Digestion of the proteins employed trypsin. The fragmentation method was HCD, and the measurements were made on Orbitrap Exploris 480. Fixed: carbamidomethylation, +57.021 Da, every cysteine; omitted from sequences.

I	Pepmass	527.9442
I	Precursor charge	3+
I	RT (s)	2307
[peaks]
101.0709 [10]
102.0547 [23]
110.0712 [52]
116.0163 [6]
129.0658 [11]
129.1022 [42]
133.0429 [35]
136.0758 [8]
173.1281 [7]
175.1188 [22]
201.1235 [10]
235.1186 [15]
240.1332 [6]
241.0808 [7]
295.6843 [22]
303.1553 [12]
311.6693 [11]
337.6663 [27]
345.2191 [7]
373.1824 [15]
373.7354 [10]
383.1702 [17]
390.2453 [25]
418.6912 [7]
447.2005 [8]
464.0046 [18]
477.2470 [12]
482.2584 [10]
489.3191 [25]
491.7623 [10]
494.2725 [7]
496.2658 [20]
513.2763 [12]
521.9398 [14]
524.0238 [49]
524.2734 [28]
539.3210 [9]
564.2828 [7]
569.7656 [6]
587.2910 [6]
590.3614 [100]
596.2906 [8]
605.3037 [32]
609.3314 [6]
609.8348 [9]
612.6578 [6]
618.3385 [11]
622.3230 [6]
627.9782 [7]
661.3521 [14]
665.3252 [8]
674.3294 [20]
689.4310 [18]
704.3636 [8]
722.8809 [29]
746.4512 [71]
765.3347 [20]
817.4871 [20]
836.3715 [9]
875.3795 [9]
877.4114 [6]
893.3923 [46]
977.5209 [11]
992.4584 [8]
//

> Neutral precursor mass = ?
Neutral mass: 1580.811 Da; formula: (m/z − 1.00728) × 3.

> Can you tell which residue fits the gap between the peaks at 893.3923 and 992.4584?
The gap equals 99.0661 and corresponds to valine (V), which has a residue mass of 99.0684.

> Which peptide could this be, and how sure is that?
HPELQCAGVTVSKR
Probability: 0.99

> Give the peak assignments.
590.3614 (y5+), 746.4512 (y7+), 110.0712 (immonium H), 893.3923 (b8+), 133.0429 (immonium C(cam)), 605.3037 (b5+), 722.8809 (y13++), 390.2453 (y3+), 489.3191 (y4+), 102.0547 (immonium E), 175.1188 (y1+), 295.6843 (y5++), 817.4871 (y8+), 765.3347 (b6+), 689.4310 (y6+), 383.1702 (b6++), 235.1186 (b2+), 521.9398 (p-H2O+++), 477.2470 (b4+), 303.1553 (b5++), 977.5209 (y9+), 129.0658 (internal AG), 201.1235 (internal VT), 101.0709 (immonium Q), 482.2584 (y13+++), 609.8348 (y11++), 836.3715 (b7+), 875.3795 (b8-H2O+), 447.2005 (b8++), 992.4584 (b9+), 418.6912 (b7++), 173.1281 (internal VT-CO), 345.2191 (y6++), 587.2910 (b5-H2O+)